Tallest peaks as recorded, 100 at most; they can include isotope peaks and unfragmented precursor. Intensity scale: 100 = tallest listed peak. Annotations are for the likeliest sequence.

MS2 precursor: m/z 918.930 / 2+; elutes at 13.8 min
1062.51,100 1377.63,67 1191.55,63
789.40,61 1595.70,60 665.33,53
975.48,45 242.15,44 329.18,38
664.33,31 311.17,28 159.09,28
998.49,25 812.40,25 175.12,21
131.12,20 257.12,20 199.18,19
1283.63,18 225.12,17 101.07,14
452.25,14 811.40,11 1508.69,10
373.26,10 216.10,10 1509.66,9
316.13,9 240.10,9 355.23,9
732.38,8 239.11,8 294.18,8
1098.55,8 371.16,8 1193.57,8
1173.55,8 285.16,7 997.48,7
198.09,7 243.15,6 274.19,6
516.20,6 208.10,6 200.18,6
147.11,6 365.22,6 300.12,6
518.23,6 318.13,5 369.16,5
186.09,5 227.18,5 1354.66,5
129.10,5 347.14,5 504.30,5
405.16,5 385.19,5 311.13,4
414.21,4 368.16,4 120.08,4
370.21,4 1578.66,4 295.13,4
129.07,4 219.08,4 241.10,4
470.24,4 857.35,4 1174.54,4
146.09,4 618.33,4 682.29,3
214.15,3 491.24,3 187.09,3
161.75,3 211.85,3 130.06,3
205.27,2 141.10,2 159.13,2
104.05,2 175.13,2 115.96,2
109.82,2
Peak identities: 175.12 y(1), 274.19 y(2), 373.26 y(3), 504.30 y(4), 618.33 y(5), 732.38 y(6), 789.40 y(7), 975.48 y(8), 1062.51 y(9), 1191.55 y(10), 1377.63 y(11), 1508.69 y(12), 1595.70 y(13), 242.15 b(2), 329.18 b(3), 1173.55 y(10)-H2O, 1578.66 y(13)-NH3, 225.12 b(2)-NH3, 311.17 b(3)-H2O, 214.15 a(2), 198.09 int(QS-H2O), 216.10 int(QS), 219.08 int(SM), 316.13 int(WE), 318.13 int(MW), 347.14 int(QSM), 405.16 int(SMW), 101.07 immonium Q, 104.05 immonium M, 159.09 immonium W, 243.15 b(2) iso1
Best hit: IQSMWESWGNNMVVR
Match confidence: 0.99
Modifications: none
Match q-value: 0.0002
Observed mass: 1835.845 Da
Order taken from the database: I1-Q2

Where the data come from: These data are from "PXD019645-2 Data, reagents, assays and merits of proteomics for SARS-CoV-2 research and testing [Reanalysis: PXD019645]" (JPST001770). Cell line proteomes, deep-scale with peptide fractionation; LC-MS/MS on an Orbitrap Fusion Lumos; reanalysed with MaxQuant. The peptides result from digestion with trypsin. Note that the instrument was Orbitrap Fusion Lumos.